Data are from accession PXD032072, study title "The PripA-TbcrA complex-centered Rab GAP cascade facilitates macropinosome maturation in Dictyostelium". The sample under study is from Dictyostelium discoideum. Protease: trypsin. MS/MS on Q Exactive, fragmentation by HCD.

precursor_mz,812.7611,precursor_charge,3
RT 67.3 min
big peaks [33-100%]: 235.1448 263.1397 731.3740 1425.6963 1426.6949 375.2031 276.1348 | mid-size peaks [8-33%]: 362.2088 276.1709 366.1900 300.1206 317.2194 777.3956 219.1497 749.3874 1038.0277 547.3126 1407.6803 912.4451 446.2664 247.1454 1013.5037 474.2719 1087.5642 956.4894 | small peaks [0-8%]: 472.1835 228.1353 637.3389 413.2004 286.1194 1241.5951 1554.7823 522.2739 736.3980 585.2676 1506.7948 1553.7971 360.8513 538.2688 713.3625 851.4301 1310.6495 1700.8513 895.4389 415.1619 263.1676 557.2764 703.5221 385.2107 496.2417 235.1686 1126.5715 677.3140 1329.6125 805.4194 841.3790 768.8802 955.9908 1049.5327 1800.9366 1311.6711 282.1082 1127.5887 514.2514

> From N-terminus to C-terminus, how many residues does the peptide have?
It has 20 residues.

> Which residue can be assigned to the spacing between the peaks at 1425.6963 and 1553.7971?
The match is lysine (K): gap 128.1008, residue mass 128.0950.

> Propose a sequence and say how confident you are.
VYVFQVFKPSDLTYW(+15.99)TEGLK
Confidence: good

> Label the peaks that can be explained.
int VF-CO at 219.1497 | int QV at 228.1353 | a2 at 235.1448 | int VF at 247.1454 | b2 at 263.1397 | int FQ at 276.1348 | int FK at 276.1709 | int PSD-H2O at 282.1082 | int PSD at 300.1206 | y3 at 317.2194 | b3 at 362.2088 | y6-H2O^2 at 366.1900 | int VFQ at 375.2031 | y4 at 446.2664 | int VFQV at 474.2719 | int PSDLT at 514.2514 | int FQVF at 522.2739 | int YVFQ at 538.2688 | y5 at 547.3126 | b5 at 637.3389 | int PSDLTY at 677.3140 | y12^2 at 713.3625 | y6-H2O at 731.3740 | b6 at 736.3980 | y6 at 749.3874 | y13-NH3^2 at 768.8802 | y13^2 at 777.3956 | y7 at 912.4451 | y16-NH3^2 at 955.9908 | y8 at 1013.5037 | y17^2 at 1038.0277 | y18^2 at 1087.5642 | y9 at 1126.5715 | y10 at 1241.5951 | y11-H2O at 1310.6495 | y12-H2O at 1407.6803 | y12 at 1425.6963 | y12+i at 1426.6949 | b13-H2O at 1506.7948 | y13 at 1553.7971 | y14 at 1700.8513

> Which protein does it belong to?
PH domain-containing protein DDB_G0275795 (DDB_G0275795, Q1ZXL0), residues 193 to 212.

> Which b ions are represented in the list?
b2, b3, b5 and b6.

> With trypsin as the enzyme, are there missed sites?
Zero missed sites.